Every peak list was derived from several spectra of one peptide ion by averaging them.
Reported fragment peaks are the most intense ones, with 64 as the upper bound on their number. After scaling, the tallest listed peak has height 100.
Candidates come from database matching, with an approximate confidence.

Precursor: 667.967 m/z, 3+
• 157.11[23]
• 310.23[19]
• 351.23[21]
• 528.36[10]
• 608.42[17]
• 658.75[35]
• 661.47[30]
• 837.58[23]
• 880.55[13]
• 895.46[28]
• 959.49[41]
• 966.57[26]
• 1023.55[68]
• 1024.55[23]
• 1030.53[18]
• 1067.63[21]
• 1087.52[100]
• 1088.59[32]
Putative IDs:
- ILDGSNSDIGAN(deam)SYHM(ox)YK	good
Mods: deamidation on N12 and oxidation on M16 | Formula: C85H128N22O32S | Monoisotopic mass: 2000.8786 Da | Intensity explained: 45% | From protein: 4-hydroxy-7-methoxy-3-oxo-3,4-dihydro-2H-1,4-benzoxazin-2-yl glucoside beta-D-glucosidase 1, chloroplastic (GLU1, P49235) | Protein positions: 118-135 | Species: Zea mays
Annotation:
mz,ion
310.23,y2
658.75,y11²⁺
959.49,y7
1030.53,y8
1087.52,y9
1088.59,y9 isotope

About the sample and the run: Species sampled: Zea mays. Precursors were fragmented using HCD. MS2 resolution: low (0.5 m/z tolerance).